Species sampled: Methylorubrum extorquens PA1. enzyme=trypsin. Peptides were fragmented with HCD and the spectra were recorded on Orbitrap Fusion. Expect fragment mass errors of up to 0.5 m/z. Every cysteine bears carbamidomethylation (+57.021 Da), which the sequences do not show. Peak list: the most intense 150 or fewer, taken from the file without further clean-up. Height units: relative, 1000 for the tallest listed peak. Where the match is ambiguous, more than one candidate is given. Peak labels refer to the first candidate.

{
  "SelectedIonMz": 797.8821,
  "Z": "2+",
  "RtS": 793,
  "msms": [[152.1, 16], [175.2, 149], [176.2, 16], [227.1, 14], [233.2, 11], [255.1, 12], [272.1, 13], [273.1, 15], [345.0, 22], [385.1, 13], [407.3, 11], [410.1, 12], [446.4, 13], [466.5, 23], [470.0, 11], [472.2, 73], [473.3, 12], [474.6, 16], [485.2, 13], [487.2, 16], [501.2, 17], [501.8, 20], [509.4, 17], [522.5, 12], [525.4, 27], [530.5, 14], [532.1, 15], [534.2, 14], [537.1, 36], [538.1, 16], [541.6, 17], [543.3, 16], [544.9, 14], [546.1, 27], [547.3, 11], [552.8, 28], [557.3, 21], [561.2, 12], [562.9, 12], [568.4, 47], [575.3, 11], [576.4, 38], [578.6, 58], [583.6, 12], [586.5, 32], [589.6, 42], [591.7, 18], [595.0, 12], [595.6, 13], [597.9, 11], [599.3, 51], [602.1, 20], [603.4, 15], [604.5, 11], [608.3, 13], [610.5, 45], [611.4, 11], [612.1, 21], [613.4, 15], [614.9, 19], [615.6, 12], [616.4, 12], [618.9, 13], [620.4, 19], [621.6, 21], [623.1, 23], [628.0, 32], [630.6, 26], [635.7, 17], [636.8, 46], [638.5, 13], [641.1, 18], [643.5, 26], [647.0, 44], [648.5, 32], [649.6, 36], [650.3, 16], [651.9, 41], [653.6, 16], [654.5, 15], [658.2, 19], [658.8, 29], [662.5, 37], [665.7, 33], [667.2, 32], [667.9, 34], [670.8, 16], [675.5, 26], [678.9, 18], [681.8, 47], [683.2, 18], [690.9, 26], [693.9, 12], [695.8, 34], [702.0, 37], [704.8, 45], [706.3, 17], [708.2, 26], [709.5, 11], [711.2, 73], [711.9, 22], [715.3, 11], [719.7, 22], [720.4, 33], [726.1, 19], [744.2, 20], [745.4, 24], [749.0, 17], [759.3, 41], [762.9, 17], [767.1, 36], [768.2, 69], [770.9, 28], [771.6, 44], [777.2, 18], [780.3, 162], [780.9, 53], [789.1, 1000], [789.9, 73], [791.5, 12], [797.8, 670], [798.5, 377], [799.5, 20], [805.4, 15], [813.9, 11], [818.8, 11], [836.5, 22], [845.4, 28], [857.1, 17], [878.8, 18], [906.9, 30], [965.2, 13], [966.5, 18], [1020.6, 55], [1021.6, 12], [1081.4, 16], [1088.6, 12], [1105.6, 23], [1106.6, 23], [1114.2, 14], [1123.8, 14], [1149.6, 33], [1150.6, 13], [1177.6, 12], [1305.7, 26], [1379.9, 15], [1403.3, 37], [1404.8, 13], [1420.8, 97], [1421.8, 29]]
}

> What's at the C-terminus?
Residue: arginine (R).

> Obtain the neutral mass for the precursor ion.
1593.750 Da. Working: subtract the proton mass 1.00728 from the m/z, then multiply by 2.

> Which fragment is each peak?
y1 +R: 175.2
b8: 1020.6
b9 +E: 1149.6
b10 +R: 1305.7
b11 +D: 1420.8
y4-H2O: 557.3
y8-H2O: 1105.6
prec-H2O^2+: 789.1
b8 13C: 1021.6
b9 13C: 1150.6
b11 13C: 1421.8

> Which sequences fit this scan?
SRIDQYQEERDR (good, 90%)

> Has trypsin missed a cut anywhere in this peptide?
2, on the C-terminal side of R2 and R10.